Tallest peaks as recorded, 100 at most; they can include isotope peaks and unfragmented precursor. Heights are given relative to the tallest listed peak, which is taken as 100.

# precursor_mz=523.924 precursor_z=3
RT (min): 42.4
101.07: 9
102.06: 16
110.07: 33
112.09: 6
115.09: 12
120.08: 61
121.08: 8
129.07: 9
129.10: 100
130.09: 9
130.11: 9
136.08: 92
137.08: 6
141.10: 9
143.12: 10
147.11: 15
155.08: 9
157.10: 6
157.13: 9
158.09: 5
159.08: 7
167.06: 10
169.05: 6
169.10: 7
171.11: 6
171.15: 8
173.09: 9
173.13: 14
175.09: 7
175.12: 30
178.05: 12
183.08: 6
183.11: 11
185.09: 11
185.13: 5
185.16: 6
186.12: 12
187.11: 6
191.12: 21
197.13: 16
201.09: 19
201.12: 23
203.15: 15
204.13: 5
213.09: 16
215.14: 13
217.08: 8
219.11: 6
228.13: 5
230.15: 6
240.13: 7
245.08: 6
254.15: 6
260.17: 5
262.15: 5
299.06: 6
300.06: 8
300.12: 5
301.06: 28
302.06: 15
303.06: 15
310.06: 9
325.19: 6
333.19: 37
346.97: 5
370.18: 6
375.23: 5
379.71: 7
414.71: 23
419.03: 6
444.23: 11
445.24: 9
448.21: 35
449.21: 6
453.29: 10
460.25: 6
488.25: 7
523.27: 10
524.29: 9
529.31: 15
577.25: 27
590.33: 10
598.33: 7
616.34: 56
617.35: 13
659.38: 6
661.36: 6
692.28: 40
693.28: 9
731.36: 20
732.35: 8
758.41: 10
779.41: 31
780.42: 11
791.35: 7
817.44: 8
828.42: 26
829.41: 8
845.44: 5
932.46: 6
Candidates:
* KGPGLYYVDEN[+0.9840]GTR - 99%
PTMs: deamidation on N11 | Elemental formula: C69H104N18O24 | Bond coverage: 9 of 13
Peak labels:
- E immonium, 102.06
- R-NH3 immonium, 112.09
- Y immonium, 136.08
- Y immonium isotope, 137.08
- y(1)-NH3, 158.09
- b(2)-NH3, 169.10
- y(1), 175.12
- b(2), 186.12
- internal-GPGL, 325.19
- y(3), 333.19
- y(4), 448.21
- y(4) isotope, 449.21
- b(5), 453.29
- b(9)-H2O^2, 488.25
- y(5), 577.25
- b(6)-H2O, 598.33
- b(6), 616.34
- b(6) isotope, 617.35
- y(6), 692.28
- y(6) isotope, 693.28
- b(7), 779.41
- b(7) isotope, 780.42
- y(7), 791.35

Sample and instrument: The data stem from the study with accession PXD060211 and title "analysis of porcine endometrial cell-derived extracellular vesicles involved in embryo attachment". The sample was obtained from Sus scrofa domesticus. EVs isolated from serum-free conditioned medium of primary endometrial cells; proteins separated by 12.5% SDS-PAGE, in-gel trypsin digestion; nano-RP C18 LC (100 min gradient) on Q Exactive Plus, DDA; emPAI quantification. Sample conditions: strain: primary endometrial cells; material: extracellular vesicles from cell culture medium; medium: DMEM without fetal bovine serum. The proteins underwent trypsin digestion.